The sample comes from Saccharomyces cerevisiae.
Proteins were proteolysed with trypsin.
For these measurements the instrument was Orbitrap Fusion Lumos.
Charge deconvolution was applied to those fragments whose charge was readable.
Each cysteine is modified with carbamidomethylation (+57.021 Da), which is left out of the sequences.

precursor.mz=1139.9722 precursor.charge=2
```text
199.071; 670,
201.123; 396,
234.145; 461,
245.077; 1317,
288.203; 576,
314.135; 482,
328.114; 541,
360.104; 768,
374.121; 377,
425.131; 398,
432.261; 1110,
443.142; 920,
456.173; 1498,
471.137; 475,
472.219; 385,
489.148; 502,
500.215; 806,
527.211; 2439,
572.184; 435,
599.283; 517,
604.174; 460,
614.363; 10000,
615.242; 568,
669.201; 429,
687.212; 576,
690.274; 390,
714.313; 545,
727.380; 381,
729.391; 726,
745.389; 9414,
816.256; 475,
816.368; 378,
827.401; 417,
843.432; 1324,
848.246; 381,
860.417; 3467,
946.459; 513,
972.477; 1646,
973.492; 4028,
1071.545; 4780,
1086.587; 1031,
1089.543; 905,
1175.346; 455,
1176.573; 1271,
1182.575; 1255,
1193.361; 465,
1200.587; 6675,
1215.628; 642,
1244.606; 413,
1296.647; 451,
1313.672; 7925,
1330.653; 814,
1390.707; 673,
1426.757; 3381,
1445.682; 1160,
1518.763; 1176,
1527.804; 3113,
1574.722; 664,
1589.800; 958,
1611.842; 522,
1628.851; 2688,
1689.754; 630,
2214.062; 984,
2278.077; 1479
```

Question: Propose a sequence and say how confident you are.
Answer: ESEDEDEDDEIIDPSEWVK (prob. 99%)

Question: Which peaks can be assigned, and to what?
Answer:
- 432.261: y3 +WVK
- 745.389: y6 +PSE
- 860.417: y7 +D
- 973.492: y8 +I
- 1086.587: y9 +I
- 1215.628: y10 +E
- 1330.653: y11 +D
- 1445.682: y12 +D
- 1574.722: y13 +E
- 1689.754: y14 +D
- 1193.361: b10
- 727.380: y6-18
- 199.071: b2-18
- 328.114: b3-18
- 443.142: b4-18
- 572.184: b5-18
- 687.212: b6-18
- 816.256: b7-18
- 1175.346: b10-18
- 314.135: int(PSE)
- 360.104: int(DED)
- 374.121: int(EDE)
- 489.148: int(EDED)
- 500.215: int(PSEW)
- 599.283: int(PSEWV)

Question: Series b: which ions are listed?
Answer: b10.

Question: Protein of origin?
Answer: Maintenance of telomere capping protein 1 (MTC1, P47018), residues 435 to 453.

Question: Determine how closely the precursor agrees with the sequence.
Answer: That is an error of +0.6 ppm, since the calculated m/z is 1139.9715.

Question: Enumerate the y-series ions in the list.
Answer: y3, y6, y7, y8, y9, y10, y11, y12, y13 and y14.